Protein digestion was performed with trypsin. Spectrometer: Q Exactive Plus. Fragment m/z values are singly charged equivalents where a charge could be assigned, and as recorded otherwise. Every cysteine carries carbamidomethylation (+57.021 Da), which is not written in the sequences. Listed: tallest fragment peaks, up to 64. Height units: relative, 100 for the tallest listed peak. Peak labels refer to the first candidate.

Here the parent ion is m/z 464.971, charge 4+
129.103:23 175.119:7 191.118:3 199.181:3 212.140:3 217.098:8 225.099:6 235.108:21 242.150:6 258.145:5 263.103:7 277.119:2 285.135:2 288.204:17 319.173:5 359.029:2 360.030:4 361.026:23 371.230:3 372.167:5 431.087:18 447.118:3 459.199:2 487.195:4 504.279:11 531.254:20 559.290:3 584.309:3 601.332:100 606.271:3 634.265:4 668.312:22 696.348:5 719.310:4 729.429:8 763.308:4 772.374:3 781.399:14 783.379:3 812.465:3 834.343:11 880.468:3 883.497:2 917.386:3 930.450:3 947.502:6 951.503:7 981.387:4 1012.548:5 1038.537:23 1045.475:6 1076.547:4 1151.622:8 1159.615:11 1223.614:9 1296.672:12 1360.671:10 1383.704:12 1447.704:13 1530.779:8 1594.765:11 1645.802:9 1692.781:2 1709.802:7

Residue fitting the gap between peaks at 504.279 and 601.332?
The step is 97.053; proline (P) has residue mass 97.053 and matches it.

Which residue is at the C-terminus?
Residue: arginine (R).

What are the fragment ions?
  175.119 y1 +R
  288.204 y2 +I
  504.279 y4 +SE
  601.332 y5 +P
  729.429 y6 +K
  947.502 y8 +AM(ox)
  1076.547 y9 +E
  1223.614 y10 +F
  1360.671 y11 +H
  1447.704 y12 +S
  1594.765 y13 +F
  1709.802 y14 +D
  263.103 b2 +FD
  634.265 b5 +FSH
  584.309 y5-NH3
  812.465 y7-CH4SO
  883.497 y8-CH4SO
  1012.548 y9-CH4SO
  1159.615 y10-CH4SO
  1296.672 y11-CH4SO
  1383.704 y12-CH4SO
  1530.779 y13-CH4SO
  1645.802 y14-CH4SO
  1692.781 y14-NH3
  235.108 a2
  606.271 a5
  225.099 internal SH
  277.119 internal FE
  285.135 internal HF
  372.167 internal FSH
  487.195 internal DFSH

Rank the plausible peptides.
1. FDFSHFEAM(ox)KPSEIR | 99%

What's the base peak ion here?
m/z 601.332 represents y5, namely the last 5 residues (PSEIR), charge 1+.

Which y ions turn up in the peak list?
y1, y2, y4, y5, y6, y8, y9, y10, y11, y12, y13 and y14.